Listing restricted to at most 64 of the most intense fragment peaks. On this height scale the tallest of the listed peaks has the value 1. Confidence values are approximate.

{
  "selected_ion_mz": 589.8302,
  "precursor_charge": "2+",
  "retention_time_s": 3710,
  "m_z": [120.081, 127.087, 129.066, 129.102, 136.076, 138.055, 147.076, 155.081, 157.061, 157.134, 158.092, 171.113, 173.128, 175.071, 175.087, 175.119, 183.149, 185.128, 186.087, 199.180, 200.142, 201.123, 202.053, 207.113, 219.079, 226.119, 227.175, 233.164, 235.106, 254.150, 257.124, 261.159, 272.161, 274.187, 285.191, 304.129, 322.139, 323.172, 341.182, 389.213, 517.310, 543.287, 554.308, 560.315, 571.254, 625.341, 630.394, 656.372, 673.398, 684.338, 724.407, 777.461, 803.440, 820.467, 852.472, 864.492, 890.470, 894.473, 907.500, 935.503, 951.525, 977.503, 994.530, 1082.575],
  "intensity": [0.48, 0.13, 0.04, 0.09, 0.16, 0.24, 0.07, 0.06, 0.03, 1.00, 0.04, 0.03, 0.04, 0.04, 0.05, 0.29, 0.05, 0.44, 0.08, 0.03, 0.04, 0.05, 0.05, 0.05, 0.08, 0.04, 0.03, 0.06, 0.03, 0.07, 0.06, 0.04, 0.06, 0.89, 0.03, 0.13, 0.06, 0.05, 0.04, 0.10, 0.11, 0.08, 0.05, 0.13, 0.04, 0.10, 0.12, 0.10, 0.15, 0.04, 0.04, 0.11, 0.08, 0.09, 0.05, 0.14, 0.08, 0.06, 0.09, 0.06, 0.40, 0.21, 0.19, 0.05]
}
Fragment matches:
ion	m/z
F immonium	120.081
int SS-28	147.076
int SS-18	157.061
a2	157.134
y1-17	158.092
int LS-28	173.128
int SS	175.071
y1	175.119
b2	185.128
int LS	201.123
int SF-28	207.113
int FI-28	233.164
int SF	235.106
b3-18	254.150
int FI	261.159
b3	272.161
y2	274.187
int IK(carb)	285.191
int SSF-18	304.129
int SSF	322.139
b4-18	341.182
y3	389.213
y4-17	543.287
y9^2	554.308
y4	560.315
y5-17	656.372
y5	673.398
y6-17	803.440
y6	820.467
y7-17	890.470
y7	907.500
y8-17	977.503
y8	994.530
Match: ALSSFIK(carb)DVR 0.90
Modifications: carbamylation on K7
Elemental formula: C52H87N15O16
Monoisotopic mass: 1177.6455 Da
Precursor mass error: +0.3 ppm
Intensity explained: 67%
Bonds covered: 9 of 9
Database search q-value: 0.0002
From protein: ATP-dependent RNA helicase (PTSG_06987, F2UFD8)
Residues: 230-239
Protein's organism: Salpingoeca rosetta
Order not fixed by the main ion series: none

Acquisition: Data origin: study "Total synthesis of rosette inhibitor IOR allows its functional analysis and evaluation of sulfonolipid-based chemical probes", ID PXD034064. The enzyme used for digestion was trypsin.